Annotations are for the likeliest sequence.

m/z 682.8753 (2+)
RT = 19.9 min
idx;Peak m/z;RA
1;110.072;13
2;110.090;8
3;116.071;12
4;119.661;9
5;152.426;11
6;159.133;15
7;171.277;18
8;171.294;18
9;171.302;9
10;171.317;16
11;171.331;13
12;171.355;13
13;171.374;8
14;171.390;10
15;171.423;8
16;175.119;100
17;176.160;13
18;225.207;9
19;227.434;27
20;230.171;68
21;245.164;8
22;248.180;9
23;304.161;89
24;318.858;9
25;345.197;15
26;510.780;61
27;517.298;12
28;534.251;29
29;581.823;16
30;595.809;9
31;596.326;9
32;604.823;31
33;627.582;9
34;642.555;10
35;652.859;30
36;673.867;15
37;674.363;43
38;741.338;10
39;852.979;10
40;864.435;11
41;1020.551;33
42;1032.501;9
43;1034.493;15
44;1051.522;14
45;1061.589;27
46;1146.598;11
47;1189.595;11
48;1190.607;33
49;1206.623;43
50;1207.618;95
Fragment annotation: 175.119: y1, 304.161: y2, 230.171: tag ion, 510.780: y6^2, 674.363: precursor-NH3^2, 1020.551: y6, 534.251: y4, 1061.589: b5, 345.197: b1, 673.867: precursor-H2O^2
Plausible peptides:
#1 [TMT6plex]-DK[TMT6plex]ETEER | 0.80

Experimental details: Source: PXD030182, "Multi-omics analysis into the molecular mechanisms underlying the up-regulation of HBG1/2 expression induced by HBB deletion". Species of origin: Homo sapiens. Recorded for this sample: strain: HUDEP2; material: cells; mixed conditions: wild type and HBB knockout. Enzyme used for proteolysis: trypsin. Recorded with HCD fragmentation (instrument: LTQ Orbitrap).